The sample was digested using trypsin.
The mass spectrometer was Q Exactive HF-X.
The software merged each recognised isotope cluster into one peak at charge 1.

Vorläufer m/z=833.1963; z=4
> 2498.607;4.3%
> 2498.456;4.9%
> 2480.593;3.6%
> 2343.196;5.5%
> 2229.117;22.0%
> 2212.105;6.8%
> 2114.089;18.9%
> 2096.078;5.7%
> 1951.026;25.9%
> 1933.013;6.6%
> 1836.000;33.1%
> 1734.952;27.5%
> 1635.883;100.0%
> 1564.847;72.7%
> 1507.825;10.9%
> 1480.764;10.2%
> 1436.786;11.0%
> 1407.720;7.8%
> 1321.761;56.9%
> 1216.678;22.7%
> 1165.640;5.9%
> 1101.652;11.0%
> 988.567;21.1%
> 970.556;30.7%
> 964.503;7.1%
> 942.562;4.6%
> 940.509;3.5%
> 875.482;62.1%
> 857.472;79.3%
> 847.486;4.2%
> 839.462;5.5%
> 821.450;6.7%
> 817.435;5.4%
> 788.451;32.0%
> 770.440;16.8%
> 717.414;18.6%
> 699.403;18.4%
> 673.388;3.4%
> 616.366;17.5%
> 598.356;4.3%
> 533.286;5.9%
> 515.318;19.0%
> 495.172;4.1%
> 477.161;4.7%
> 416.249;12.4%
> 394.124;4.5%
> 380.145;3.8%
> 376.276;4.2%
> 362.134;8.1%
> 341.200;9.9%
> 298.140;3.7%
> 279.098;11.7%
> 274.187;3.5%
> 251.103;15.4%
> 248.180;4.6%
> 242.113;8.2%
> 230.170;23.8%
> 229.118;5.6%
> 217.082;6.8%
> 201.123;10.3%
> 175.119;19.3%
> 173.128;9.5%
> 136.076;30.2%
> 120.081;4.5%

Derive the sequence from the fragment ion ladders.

A neutral mass of 3328.756 Da follows from the precursor at m/z 833.1963 with charge 4+.

y ladder as read from the C-terminus, with water plus a proton (19.018) as the base:
y1 175.119: +156.101 = R
y2 274.187: +99.068 = V
y4 533.286: +259.099 = possibly C(+57.02) + V, or M + Q (order not shown)
y(n) 817.435: +284.149 = possibly Q + R (order not shown)
y(n) 964.503: +147.068 = F
y(n) 1321.761: +357.258 = K(+229.16)
y(n) 1436.786: +115.025 = D
y(n) 1507.825: +71.039 = A
y(n) 1564.847: +57.022 = G
y(n) 1635.883: +71.036 = A
y(n) 1734.952: +99.069 = V
y(n) 1836.000: +101.048 = T
y(n) 1951.026: +115.026 = D
y(n) 2114.089: +163.063 = Y
y(n) 2229.117: +115.028 = D
Gap between the last y ion and the whole peptide (MH+): 1100.65 = a gap that this step does not resolve

Start at 1.007 (a proton) and follow the b series from the N-terminus:
b1 416.249: +415.242 = W with the terminal +229.16
b2 515.318: +99.069 = V
b3 616.366: +101.048 = T
b4 717.414: +101.048 = T
b5 788.451: +71.037 = A
b6 875.482: +87.031 = S
b7 988.567: +113.085 = L/I
b8 1101.652: +113.085 = L/I
b9 1216.678: +115.026 = D

Combined: [TMT6plex]-WVTTASLLDYDTVAGADK[TMT6plex]F[gap 284.149][gap 259.099]VR. These steps give only the mass of each gap. I and L are not distinguished.

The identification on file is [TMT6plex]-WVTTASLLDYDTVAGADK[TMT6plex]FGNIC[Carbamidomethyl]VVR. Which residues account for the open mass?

284.149 Da is GNI, whose residues add up to 284.148.
259.099 Da is C[Carbamidomethyl]V, whose residues add up to 259.099.
Calculated mass 3328.753 Da; observed 3328.756 Da.

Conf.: 99%
Explained peaks:
175.119  y1
274.187  y2
533.286  y4
817.435  y7
964.503  y8
1321.761  y9
1436.786  y10
1507.825  y11
1564.847  y12
1635.883  y13
1734.952  y14
1836.000  y15
1951.026  y16
2114.089  y17
2229.117  y18
416.249  b1
515.318  b2
616.366  b3
717.414  b4
788.451  b5
875.482  b6
988.567  b7
1101.652  b8
1216.678  b9
1933.013  y16-H2O
2096.078  y17-H2O
2212.105  y18-NH3
598.356  b3-H2O
699.403  b4-H2O
770.440  b5-H2O
857.472  b6-H2O
970.556  b7-H2O
847.486  a6
173.128  internal VT-CO
201.123  internal VT
217.082  internal DT
229.118  internal LD
251.103  internal DY-CO
279.098  internal DY
362.134  internal YDT-H2O
380.145  internal YDT
394.124  internal DYD
495.172  internal DYDT
120.081  F immonium
136.076  Y immonium
230.170  cleaved tag